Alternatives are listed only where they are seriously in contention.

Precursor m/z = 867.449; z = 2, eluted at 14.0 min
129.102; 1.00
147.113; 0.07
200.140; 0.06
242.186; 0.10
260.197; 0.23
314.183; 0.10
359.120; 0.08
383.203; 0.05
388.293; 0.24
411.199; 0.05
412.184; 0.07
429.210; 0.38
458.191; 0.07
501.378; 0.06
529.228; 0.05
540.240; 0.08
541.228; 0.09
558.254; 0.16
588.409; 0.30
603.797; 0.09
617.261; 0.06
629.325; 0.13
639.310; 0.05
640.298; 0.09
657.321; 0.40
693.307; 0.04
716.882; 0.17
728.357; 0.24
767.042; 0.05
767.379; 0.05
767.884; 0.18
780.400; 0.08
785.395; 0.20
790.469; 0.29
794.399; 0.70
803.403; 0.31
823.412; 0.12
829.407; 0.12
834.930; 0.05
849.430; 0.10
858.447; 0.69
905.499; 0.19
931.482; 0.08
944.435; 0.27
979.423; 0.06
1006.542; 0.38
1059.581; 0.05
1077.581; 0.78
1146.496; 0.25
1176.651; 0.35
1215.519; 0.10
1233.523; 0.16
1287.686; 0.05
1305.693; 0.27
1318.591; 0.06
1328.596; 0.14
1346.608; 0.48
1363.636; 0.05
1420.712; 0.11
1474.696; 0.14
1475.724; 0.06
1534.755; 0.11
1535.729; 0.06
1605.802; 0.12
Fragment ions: y1 = 147.113; y2 = 260.197; y3 = 388.293; y4 = 501.378; y5 = 588.409; y7 = 790.469; y8 = 905.499; y9 = 1006.542; y10 = 1077.581; y11 = 1176.651; y12 = 1305.693; y13 = 1420.712; y14 = 1534.755; y14++ = 767.884; y15 = 1605.802; y15++ = 803.403; b2 = 200.140; b3 = 314.183; b4 = 429.210; b5 = 558.254; b6 = 657.321; b7 = 728.357; b8 = 829.407; b9 = 944.435; b11 = 1146.496; b12 = 1233.523; b12++ = 617.261; b13 = 1346.608; b14 = 1474.696; b15++ = 794.399; y1-H2O = 129.102; y2-H2O = 242.186; y12-H2O = 1287.686; b4-H2O = 411.199; b4-NH3 = 412.184; b5-H2O = 540.240; b5-NH3 = 541.228; b6-H2O = 639.310; b6-NH3 = 640.298; b12-H2O = 1215.519; b13-H2O = 1328.596; b15-H2O++ = 785.395; a6 = 629.325; p-H2O++ = 858.447; internal NDE = 359.120; internal NDEV = 458.191
First choice: KANDEVATDSDSLKLK 99%
Modified residues: none | Formula: C72H124N20O29 | Matched intensity: 89% | Cleavages seen: 14 of 15 | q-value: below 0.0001 | From protein: Ribose-5-phosphate isomerase A (rpiA, Q6LY04) | Protein positions: 6-21 | Protein's organism: Methanococcus maripaludis | Order not fixed by the main ion series: S10-D11

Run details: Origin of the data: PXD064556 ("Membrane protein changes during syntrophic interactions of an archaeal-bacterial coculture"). Organisms in this study: Nitratidesulfovibrio vulgaris str. Hildenborough and Methanococcus maripaludis S2. Experimental condition: treatment: monoculture; material: whole cells; medium: CCMA medium, anaerobic, 37 °C; time: stationary phase. Proteolysis was carried out with trypsin. Precursors were fragmented using HCD; instrument: Orbitrap Exploris 480.